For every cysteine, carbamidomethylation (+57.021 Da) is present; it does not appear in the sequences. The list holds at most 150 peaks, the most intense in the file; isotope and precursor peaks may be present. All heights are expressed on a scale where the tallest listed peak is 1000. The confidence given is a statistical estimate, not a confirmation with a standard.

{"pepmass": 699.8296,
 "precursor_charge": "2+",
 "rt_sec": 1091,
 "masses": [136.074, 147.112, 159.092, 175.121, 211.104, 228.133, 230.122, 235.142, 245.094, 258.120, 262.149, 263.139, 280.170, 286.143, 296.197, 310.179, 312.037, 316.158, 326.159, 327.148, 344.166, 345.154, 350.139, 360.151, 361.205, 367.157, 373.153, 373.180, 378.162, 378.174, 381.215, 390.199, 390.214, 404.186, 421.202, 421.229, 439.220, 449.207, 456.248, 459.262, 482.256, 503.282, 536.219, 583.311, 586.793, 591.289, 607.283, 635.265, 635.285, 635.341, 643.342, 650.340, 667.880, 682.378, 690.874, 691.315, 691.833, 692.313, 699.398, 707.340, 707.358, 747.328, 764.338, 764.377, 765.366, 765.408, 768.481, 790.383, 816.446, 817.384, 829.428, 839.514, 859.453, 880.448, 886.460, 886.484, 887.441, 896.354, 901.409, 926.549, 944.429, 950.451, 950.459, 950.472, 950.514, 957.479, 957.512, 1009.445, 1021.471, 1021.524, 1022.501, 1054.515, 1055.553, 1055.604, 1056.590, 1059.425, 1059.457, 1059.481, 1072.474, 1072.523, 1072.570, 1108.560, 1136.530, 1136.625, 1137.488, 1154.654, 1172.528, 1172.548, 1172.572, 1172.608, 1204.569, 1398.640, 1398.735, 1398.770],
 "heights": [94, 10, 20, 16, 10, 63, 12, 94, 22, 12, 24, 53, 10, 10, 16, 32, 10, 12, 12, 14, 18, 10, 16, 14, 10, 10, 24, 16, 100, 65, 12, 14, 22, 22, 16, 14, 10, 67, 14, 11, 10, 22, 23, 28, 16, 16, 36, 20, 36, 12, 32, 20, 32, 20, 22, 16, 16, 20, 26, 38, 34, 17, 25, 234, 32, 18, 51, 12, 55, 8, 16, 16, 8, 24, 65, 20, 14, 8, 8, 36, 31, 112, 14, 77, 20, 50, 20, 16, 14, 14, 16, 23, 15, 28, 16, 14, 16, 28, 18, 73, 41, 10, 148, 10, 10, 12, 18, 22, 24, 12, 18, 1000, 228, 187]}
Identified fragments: y1 (175.121); y2 (262.149); y3 (390.214); y5 (650.340); y6 (707.358); y7 (764.377); y8 (950.451); y9 (1021.471); y10 (1136.530); b2 (263.139); b3 (378.162); b4 (449.207); b5 (635.285); b6 (692.313); b8 (896.354); b9 (1009.445); b10 (1137.488); y3-NH3 (373.180); y8-CH4SO (886.460); y10-CH4SO (1072.523); b3-H2O (360.151); a2 (235.142); prec-NH3++ (691.315); VDA internal (286.143); DAW internal (373.153); immonium Y (136.074); immonium W (159.092)
Peptide matches:
1. YVDAWGGM(ox)IQSR: high, 90%
Formula: C61H91N17O19S | Mass error: +3.5 ppm | Matched intensity: 30% | Bond coverage: 10 of 11 | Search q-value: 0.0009 | Order not shown by the fragments: Y1-V2
Probable co-eluting peptide: LNLDDM(ox)VTTAYK (2+), giving b2 (228.133); y2 (310.179); y3 (381.215); b4 (456.248); y5 (583.311); y6 (682.378); b7 (817.384)

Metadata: The study checks expression of a recombinant fusion protein (MPB70 C-terminal region with the SARS-CoV-2 spike receptor-binding domain) in Mycobacterium bovis BCG. Culture filtrate and cell lysate of parental BCG and recombinant BCG 70C-RBD were separated by SDS-PAGE, and bands near 40 and 60 kDa were analysed by LC-MS/MS. The digesting enzyme was trypsin. Run on TripleTOF 5600.